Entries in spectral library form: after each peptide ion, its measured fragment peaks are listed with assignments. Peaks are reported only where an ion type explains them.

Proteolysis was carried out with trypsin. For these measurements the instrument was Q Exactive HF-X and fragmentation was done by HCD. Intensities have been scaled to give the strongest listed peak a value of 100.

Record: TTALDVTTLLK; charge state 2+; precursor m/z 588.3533
> 129.104 / 15% y1-H2O
> 130.088 / 78% y1-NH3
> 145.099 / 9% int. TA-CO
> 147.115 / 21% y1
> 157.135 / 21% int. AL-CO
> 173.094 / 12% int. TA
> 175.110 / 90% a2
> 185.094 / 95% b2-H2O
> 185.131 / 10% int. AL
> 187.146 / 4% int. TL-CO
> 201.126 / 10% int. VT
> 203.105 / 73% b2
> 215.141 / 5% int. TL
> 229.121 / 12% int. LD
> 256.132 / 91% b3-H2O
> 260.200 / 14% y2
> 274.143 / 31% b3
> 300.159 / 10% int. ALD
> 373.285 / 11% y3
> 417.202 / 4% int. DVTT
> 474.334 / 16% y4
> 484.244 / 4% b5-H2O
> 575.383 / 26% y5
> 583.315 / 7% b6-H2O
> 601.326 / 5% b6
> 674.453 / 34% y6
> 789.481 / 100% y7
> 902.567 / 68% y8
> 973.605 / 100% y9
> 1074.648 / 5% y10
Assignment confidence: near certain, 99%

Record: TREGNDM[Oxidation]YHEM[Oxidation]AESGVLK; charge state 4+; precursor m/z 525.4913
> 102.057 / 50% immonium E
> 110.073 / 51% immonium H
> 129.104 / 92% y1-H2O
> 130.088 / 35% y1-NH3
> 136.077 / 18% immonium Y
> 147.115 / 67% y1
> 241.132 / 17% b2-NH3
> 244.133 / 30% int. SGV
> 260.200 / 50% y2
> 416.291 / 26% y4
> 444.223 / 16% b4
> 503.325 / 100% y5
> 558.269 / 25% b5
> 558.778 / 14% y10^2+
> 614.354 / 16% y6-H2O
> 616.743 / 30% b10-NH3^2+
> 625.259 / 44% b10^2+
> 632.363 / 24% y6
> 640.310 / 19% y11^2+
> 673.294 / 29% b6
> 690.264 / 15% b11-NH3^2+
> 698.777 / 44% b11^2+
> 725.781 / 12% b12-NH3^2+
> 734.299 / 31% b12^2+
Assignment confidence: near certain, 99%

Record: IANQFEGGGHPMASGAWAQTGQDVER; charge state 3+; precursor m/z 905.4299
> 101.073 / 15% immonium Q
> 110.073 / 16% immonium H
> 157.136 / 45% a2
> 159.094 / 70% immonium W
> 175.121 / 31% y1
> 185.131 / 55% b2
> 186.090 / 12% int. AN
> 243.112 / 56% int. NQ
> 258.127 / 11% int. AW
> 299.175 / 31% b3
> 304.165 / 20% y2
> 309.134 / 12% int. GGGH
> 314.150 / 19% int. ANQ
> 390.181 / 12% int. NQF
> 403.236 / 26% y3
> 427.235 / 30% b4
> 457.725 / 14% y8-H2O^2+
> 461.220 / 12% int. ANQF
> 518.263 / 19% y4
> 574.305 / 17% b5
> 595.291 / 10% y10^2+
> 646.324 / 13% y5
> 703.346 / 86% b6
> 804.394 / 100% y7
> 852.405 / 19% y16^2+
> 914.439 / 11% y8-H2O
> 915.431 / 24% y8-NH3
> 932.454 / 75% y8
> 1003.492 / 92% y9
> 1006.469 / 53% b20^2+
> 1011.474 / 15% b10
> 1061.987 / 17% y21-H2O^2+
> 1070.990 / 54% y21^2+
> 1144.532 / 78% y22^2+
> 1189.573 / 35% y10
> 1200.047 / 18% y23-NH3^2+
> 1208.559 / 17% y23^2+
> 1265.580 / 29% y24^2+
> 1301.100 / 17% y25^2+
> 1317.632 / 12% y12
> 1404.668 / 15% y13
> 1475.707 / 10% y14
> 1525.704 / 17% b16
> 1703.801 / 25% y16
Assignment confidence: near certain, 99%